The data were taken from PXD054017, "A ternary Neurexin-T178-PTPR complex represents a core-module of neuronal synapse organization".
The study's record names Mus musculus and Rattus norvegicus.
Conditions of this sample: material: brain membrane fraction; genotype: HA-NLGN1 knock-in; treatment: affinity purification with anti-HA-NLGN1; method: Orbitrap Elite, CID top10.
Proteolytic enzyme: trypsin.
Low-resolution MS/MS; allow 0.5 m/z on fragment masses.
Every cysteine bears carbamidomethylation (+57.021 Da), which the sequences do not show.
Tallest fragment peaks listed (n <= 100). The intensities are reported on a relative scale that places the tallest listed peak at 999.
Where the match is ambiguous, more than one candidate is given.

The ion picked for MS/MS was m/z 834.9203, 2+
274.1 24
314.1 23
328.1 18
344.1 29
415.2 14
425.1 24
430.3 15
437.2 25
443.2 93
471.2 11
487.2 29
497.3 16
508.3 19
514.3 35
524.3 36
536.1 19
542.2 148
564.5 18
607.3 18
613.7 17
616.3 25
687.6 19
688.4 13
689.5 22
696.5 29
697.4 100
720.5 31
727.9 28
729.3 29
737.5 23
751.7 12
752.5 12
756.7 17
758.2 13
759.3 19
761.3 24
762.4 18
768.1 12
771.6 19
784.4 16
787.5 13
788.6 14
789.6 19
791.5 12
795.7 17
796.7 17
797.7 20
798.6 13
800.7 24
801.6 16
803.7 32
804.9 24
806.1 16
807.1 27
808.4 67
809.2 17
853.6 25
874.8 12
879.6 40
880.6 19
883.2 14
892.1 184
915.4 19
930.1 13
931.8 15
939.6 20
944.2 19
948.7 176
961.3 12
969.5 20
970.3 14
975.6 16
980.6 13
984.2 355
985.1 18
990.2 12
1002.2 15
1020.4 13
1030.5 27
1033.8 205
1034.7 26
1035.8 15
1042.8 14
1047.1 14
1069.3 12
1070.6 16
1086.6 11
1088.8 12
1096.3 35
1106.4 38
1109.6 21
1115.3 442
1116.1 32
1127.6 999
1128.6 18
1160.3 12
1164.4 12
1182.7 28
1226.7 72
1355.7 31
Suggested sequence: VDIE[Methyl]APDVSIEGPEGK
Match probability: 0.80
Lower-ranked matches: VD[Methyl]IEAPDVSIEGPEGK [0.10]
Protein: AHNAK nucleoprotein (Ahnak, E9Q616)
Residues: 1413-1428
Fragment ions (top candidate):
487.2: y5
616.3: y6
729.3: y7
1030.5: y10
1127.6: y11
727.9: y14(2+)
542.2: b5
853.6: b8
1182.7: b11
1109.6: y11-18
524.3: b5-18
443.2: a4
514.3: a5
1128.6: y11 isotope